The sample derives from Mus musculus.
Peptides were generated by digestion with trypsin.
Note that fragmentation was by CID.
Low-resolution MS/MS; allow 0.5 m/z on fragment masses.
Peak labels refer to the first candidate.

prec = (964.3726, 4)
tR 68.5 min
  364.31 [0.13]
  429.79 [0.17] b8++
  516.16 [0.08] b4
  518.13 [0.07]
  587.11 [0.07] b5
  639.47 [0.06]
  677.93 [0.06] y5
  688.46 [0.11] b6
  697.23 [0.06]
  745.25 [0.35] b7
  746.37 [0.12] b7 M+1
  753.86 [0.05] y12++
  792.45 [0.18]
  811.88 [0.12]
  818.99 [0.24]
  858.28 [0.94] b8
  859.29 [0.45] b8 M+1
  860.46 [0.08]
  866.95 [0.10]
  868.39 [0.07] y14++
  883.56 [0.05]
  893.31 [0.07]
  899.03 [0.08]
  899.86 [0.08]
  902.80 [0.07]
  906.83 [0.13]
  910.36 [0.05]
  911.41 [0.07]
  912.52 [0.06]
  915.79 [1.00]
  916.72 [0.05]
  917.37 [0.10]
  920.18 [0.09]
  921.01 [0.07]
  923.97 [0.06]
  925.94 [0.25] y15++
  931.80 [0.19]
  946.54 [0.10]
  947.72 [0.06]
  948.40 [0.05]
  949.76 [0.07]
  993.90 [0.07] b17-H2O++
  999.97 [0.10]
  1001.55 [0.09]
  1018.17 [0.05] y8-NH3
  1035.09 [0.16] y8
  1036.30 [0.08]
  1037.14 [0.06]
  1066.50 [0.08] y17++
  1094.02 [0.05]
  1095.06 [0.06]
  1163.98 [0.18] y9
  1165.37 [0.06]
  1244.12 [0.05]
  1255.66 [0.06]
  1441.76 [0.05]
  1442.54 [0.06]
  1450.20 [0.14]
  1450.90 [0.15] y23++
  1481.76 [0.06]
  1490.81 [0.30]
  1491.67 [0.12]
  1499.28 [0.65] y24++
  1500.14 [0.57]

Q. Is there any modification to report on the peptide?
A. Reportable modification: yes; a TMT 6/10/11-plex tag on the N-terminus, phosphorylation on S12, phosphorylation on S16, carbamidomethylation on C28 and oxidation on M29.

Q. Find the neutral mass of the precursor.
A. 3853.461 Da, obtained as 4 × (m/z − 1.00728).

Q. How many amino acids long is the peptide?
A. Residue count: 32.

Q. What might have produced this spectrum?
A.
  [TMT6plex]-GASAATGIPLES[Phospho]DEDS[Phospho]NDNDNDLENENC[Carbamidomethyl]M[Oxidation]HTN, 98%

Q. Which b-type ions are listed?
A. b4, b5, b6, b7 and b8.